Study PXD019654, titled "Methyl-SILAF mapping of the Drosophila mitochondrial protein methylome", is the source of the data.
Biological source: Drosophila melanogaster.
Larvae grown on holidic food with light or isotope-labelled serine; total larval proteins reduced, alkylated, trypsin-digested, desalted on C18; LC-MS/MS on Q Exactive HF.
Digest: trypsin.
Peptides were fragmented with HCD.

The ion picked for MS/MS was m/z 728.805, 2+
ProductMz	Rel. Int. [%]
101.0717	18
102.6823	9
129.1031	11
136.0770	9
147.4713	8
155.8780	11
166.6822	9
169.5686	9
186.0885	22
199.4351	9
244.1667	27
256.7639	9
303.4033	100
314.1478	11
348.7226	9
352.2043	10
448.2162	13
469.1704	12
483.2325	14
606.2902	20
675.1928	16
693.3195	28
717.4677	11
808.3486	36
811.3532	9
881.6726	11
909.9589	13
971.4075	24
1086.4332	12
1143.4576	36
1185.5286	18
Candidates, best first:
  ANQGDYDSSAASDR | 0.99
PTMs: none
Calculated monoisotopic mass: 1455.5862 Da
Matched intensity: 44%
Cleavages seen: 8 of 13
Organism: Drosophila melanogaster
Precursor neutral mass: 1455.595 Da
Labelled peaks: 101.0717 [immonium Q], 136.0770 [immonium Y], 186.0885 [b2], 314.1478 [b3], 448.2162 [y4], 469.1704 [b5-17], 606.2902 [y6], 693.3195 [y7], 808.3486 [y8], 971.4075 [y9], 1086.4332 [y10], 1143.4576 [y11]